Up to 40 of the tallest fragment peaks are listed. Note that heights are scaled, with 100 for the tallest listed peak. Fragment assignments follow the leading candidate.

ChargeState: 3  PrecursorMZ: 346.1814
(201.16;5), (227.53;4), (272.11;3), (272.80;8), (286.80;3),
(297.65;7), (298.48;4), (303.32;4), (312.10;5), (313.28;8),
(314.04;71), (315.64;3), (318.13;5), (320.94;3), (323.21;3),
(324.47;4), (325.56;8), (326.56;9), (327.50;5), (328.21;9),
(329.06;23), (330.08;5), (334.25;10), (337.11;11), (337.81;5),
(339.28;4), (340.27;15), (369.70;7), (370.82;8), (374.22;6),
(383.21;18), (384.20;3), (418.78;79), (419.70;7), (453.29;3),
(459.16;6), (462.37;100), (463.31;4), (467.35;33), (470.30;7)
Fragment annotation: 326.56 [y5^2], 418.78 [y7^2 +AL], 462.37 [y8^2 +S], 201.16 [b2 +LS], 334.25 [b7-H3PO4^2 or y6-H3PO4^2], 383.21 [y6^2 or b7^2], 340.27 [precursor-H2O^3]
Peptide candidates: {"LSALGRS(+79.97)PR": "99%"}
Chemical formula: C40H74N15O15P
Calculated monoisotopic mass: 1035.5226 Da
Intensity explained: 45%
Bonds covered: 3 of 8
Species: Mus musculus
Observed mass: 1035.522 Da
Residues the ladder does not order: A3-L4, G5-R9

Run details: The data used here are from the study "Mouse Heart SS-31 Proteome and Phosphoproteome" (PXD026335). The sample was prepared from Mus musculus. The study asks how aging changes the heart proteome and phosphoproteome in mice, and whether the mitochondria-targeted peptide elamipretide (SS-31) reverses these changes. Hearts from young mice, old mice, and old mice treated with elamipretide for 8 weeks were analysed by label-free shotgun proteomics. Sample conditions: material: heart; extract: phosphopeptide enrichment (Fe-IMAC); method: LTQ Orbitrap Velos, CID ion trap MS/MS. Peptides were generated by digestion with trypsin. Fragmentation mode: CID. Fragment m/z values are accurate only to about 0.5.